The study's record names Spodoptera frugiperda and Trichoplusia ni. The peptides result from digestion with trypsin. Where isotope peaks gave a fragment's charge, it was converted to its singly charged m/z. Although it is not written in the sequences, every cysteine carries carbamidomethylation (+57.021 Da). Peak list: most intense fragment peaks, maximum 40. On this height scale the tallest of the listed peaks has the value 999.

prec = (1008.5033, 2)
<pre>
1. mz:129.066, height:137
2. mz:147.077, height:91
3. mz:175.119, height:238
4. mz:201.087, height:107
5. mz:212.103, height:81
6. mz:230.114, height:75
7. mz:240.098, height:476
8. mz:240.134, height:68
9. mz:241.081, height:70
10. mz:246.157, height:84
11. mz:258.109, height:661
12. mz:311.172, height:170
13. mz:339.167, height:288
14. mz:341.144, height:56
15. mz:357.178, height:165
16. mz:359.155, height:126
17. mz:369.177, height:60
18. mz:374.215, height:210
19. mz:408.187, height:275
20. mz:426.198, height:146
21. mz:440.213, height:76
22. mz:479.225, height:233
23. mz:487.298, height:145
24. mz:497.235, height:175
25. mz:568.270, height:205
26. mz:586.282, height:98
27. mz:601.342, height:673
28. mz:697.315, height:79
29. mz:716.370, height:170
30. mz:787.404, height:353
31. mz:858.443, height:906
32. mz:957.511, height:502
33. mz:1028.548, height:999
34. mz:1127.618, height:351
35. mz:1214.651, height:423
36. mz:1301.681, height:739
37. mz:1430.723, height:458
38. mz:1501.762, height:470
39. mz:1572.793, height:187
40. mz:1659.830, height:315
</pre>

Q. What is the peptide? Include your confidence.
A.
1) EQVSAAESSVAVAADNIGAAR (confidence 99%)

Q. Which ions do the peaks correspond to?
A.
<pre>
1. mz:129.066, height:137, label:GA internal
2. mz:147.077, height:91, label:?
3. mz:175.119, height:238, label:y1
4. mz:201.087, height:107, label:AE internal
5. mz:212.103, height:81, label:?
6. mz:230.114, height:75, label:a2
7. mz:240.098, height:476, label:b2-18
8. mz:240.134, height:68, label:?
9. mz:241.081, height:70, label:b2-17
10. mz:246.157, height:84, label:y2
11. mz:258.109, height:661, label:b2
12. mz:311.172, height:170, label:?
13. mz:339.167, height:288, label:b3-18
14. mz:341.144, height:56, label:?
15. mz:357.178, height:165, label:b3
16. mz:359.155, height:126, label:SAAE internal
17. mz:369.177, height:60, label:?
18. mz:374.215, height:210, label:y4
19. mz:408.187, height:275, label:?
20. mz:426.198, height:146, label:b4-18
21. mz:440.213, height:76, label:?
22. mz:479.225, height:233, label:?
23. mz:487.298, height:145, label:y5
24. mz:497.235, height:175, label:b5-18
25. mz:568.270, height:205, label:b6-18
26. mz:586.282, height:98, label:b6
27. mz:601.342, height:673, label:y6
28. mz:697.315, height:79, label:b7-18
29. mz:716.370, height:170, label:y7
30. mz:787.404, height:353, label:y8
31. mz:858.443, height:906, label:y9
32. mz:957.511, height:502, label:y10
33. mz:1028.548, height:999, label:y11
34. mz:1127.618, height:351, label:y12
35. mz:1214.651, height:423, label:y13
36. mz:1301.681, height:739, label:y14
37. mz:1430.723, height:458, label:y15
38. mz:1501.762, height:470, label:y16
39. mz:1572.793, height:187, label:y17
40. mz:1659.830, height:315, label:y18
</pre>

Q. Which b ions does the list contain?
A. b2, b3 and b6.

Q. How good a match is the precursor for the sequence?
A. The deviation from the calculated m/z of 1008.5033 is 0.0 ppm.

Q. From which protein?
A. Uncharacterized protein LOC118276934 isoform X2 (LOC118276934, A0A9R0EQK6, Spodoptera frugiperda), residues 196 to 216.